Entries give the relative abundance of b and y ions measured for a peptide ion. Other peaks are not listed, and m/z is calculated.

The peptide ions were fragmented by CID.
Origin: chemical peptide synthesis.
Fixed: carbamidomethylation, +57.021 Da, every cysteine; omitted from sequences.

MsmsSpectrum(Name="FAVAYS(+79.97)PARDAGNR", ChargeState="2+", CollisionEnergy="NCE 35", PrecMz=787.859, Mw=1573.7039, peakList=[(289.1619, 20, "y2"), (318.1812, 40, "b3"), (346.1833, 40, "y3"), (380.1964, 20, "y7++"), (389.2183, 40, "b4"), (417.2205, 999, "y4"), (428.7228, 330, "y8++"), (512.2220, 60, "y9++"), (522.2391, 20, "b9++"), (532.2474, 210, "y5"), (552.2817, 20, "b5"), (579.7526, 10, "b10++"), (593.7537, 40, "y10++"), (615.2712, 10, "b11++"), (629.2722, 360, "y11++"), (643.7819, 10, "b12++"), (678.8065, 390, "y12++"), (688.3485, 90, "y6"), (700.8033, 50, "b13++"), (714.3250, 30, "y13++"), (719.2800, 70, "b6"), (759.3856, 20, "y7"), (856.4384, 599, "y8"), (887.3699, 10, "b8"), (1023.4368, 90, "y9"), (1043.4711, 130, "b9"), (1158.4979, 330, "b10"), (1186.5001, 40, "y10"), (1229.5350, 30, "b11"), (1257.5372, 20, "y11"), (1400.5995, 30, "b13")])

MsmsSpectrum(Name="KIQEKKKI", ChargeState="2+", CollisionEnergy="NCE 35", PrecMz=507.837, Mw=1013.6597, peakList=[(242.1863, 300, "b2"), (258.6970, 10, "y4++"), (260.1969, 60, "y2"), (370.2449, 70, "b3"), (378.2423, 70, "b6++"), (387.2476, 140, "y6++"), (388.2918, 50, "y3"), (442.2898, 220, "b7++"), (443.7896, 170, "y7++"), (499.2875, 999, "b4"), (516.3868, 20, "y4"), (627.3824, 140, "b5"), (645.4294, 450, "y5"), (755.4774, 170, "b6"), (773.4880, 709, "y6"), (886.5720, 100, "y7")])

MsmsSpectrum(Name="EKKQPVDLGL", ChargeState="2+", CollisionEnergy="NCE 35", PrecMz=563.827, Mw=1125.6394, peakList=[(189.1234, 110, "y2"), (258.1448, 20, "b2"), (302.2074, 679, "y3"), (355.7134, 10, "b6++"), (386.2398, 100, "b3"), (413.2269, 140, "b7++"), (417.2344, 200, "y4"), (435.2582, 10, "y8++"), (469.7689, 130, "b8++"), (498.2797, 839, "b9++"), (499.3057, 410, "y9++"), (514.2984, 529, "b4"), (516.3028, 30, "y5"), (611.3511, 20, "b5"), (613.3555, 999, "y6"), (710.4196, 190, "b6"), (741.4141, 160, "y7"), (825.4465, 549, "b7"), (869.5091, 450, "y8"), (938.5306, 40, "b8"), (995.5520, 30, "b9")])

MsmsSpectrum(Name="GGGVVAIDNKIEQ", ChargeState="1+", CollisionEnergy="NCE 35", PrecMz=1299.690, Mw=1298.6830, peakList=[(441.2456, 40, "b6"), (517.2980, 20, "y4"), (554.3297, 100, "b7"), (631.3409, 160, "y5"), (669.3566, 50, "b8"), (746.3679, 150, "y6"), (783.3995, 60, "b9"), (859.4520, 60, "y7"), (911.4945, 180, "b10"), (930.4891, 110, "y8"), (1024.5786, 999, "b11"), (1029.5575, 60, "y9"), (1128.6259, 10, "y10"), (1153.6212, 709, "b12"), (1185.6473, 60, "y11")])

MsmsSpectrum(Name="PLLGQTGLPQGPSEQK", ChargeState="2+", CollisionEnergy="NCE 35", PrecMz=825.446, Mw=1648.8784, peakList=[(324.2282, 30, "b3"), (381.2496, 20, "b4"), (491.2460, 10, "y4"), (492.2614, 20, "y9++"), (509.3082, 60, "b5"), (588.2988, 60, "y5"), (610.3559, 40, "b6"), (645.3203, 170, "y6"), (663.8361, 10, "y13++"), (667.3774, 20, "b7"), (720.3781, 90, "y14++"), (773.3788, 20, "y7"), (776.9201, 10, "y15++"), (780.4614, 300, "b8"), (870.4316, 999, "y8"), (877.5142, 10, "b9"), (983.5156, 60, "y9"), (1005.5728, 80, "b10"), (1040.5371, 250, "y10"), (1062.5942, 40, "b11"), (1141.5848, 200, "y11"), (1246.6790, 10, "b13"), (1269.6433, 30, "y12"), (1326.6648, 130, "y13"), (1375.7216, 30, "b14"), (1439.7489, 50, "y14"), (1503.7802, 20, "b15")])

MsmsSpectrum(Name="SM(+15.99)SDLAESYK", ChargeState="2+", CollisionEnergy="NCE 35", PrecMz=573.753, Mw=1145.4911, peakList=[(235.0747, 210, "b2"), (310.1761, 40, "y2"), (322.1067, 40, "b3"), (397.2082, 200, "y3"), (437.1337, 70, "b4"), (526.2507, 150, "y4"), (530.2368, 100, "y9++"), (550.2177, 100, "b5"), (597.2878, 220, "y5"), (621.2549, 50, "b6"), (710.3719, 140, "y6"), (750.2974, 80, "b7"), (825.3989, 170, "y7"), (837.3295, 40, "b8"), (912.4309, 999, "y8"), (1000.3928, 40, "b9")])